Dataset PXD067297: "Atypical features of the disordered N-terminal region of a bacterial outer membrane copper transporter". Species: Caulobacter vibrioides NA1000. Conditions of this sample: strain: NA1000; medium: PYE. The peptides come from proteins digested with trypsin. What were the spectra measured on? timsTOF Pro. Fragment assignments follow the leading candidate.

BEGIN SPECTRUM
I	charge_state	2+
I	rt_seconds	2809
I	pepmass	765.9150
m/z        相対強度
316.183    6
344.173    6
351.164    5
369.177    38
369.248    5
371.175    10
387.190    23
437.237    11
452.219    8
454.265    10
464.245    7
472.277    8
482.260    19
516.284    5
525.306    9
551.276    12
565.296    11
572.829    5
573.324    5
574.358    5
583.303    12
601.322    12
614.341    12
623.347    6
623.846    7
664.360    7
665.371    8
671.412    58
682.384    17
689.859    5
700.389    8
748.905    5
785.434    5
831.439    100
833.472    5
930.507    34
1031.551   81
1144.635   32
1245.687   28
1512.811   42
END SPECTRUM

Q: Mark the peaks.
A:
| m/z | ion |
|---|---|
| 574.36 | y5 |
| 671.41 | y6 |
| 831.44 | y7 |
| 930.51 | y8 |
| 1031.55 | y9 |
| 516.28 | y9²⁺ |
| 1144.64 | y10 |
| 572.83 | y10²⁺ |
| 1245.69 | y11 |
| 623.35 | y11²⁺ |
| 387.19 | b4 |
| 601.32 | b6 |
| 700.39 | b7 |
| 614.34 | y11-H2O²⁺ |
| 369.18 | b4-H2O |
| 482.26 | b5-H2O |
| 583.30 | b6-H2O |
| 682.38 | b7-H2O |
| 573.32 | a6 |
| 371.18 | internal C(cam)PL |
| 525.31 | internal PLSNL |
| 623.85 | y11²⁺ 13C |

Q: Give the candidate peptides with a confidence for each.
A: DGITLTVC(cam)PLSNLK
Match confidence: 99%